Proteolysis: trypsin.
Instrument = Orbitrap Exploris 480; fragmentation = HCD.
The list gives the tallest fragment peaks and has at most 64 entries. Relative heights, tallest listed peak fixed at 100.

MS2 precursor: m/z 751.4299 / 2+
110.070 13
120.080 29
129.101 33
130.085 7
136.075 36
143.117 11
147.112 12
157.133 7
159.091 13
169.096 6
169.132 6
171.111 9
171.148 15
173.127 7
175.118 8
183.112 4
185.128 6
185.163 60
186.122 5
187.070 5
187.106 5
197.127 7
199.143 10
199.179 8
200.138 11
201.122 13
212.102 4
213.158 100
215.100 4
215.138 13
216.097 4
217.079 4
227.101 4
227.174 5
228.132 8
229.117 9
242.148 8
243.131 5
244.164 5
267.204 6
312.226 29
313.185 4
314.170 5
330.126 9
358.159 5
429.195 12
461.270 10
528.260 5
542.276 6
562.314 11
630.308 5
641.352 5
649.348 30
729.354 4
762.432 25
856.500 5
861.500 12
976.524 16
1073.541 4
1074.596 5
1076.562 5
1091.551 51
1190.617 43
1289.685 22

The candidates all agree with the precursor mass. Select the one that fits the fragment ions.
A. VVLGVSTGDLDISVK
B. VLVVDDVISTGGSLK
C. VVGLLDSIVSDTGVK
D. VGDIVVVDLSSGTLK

Answer: B (VLVVDDVISTGGSLK). Matched fragment ions of the b and y series: 4 for A, 13 for B, 2 for C and 1 for D.

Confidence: 99%
Annotated peaks: 213.158 b2; 185.163 a2; 1091.551 y11; 1190.617 y12; 129.101 y1-H2O; 649.348 y7; 312.226 b3; 762.432 y8; 1289.685 y13; 976.524 y10; 171.148 internal-VV-CO; 201.122 internal-IS; 147.112 y1; 429.195 internal-VVDD; 861.500 y9; 562.314 y6; 461.270 y5; 199.143 internal-VV; 330.126 internal-VDD; 173.127 internal-IS-CO; 130.085 y1-NH3; 314.170 internal-VVD; 187.106 internal-VD-CO; 641.352 b6; 216.097 internal-TGG; 183.112 internal-IS-H2O; 215.100 internal-VD; 1073.541 y11-H2O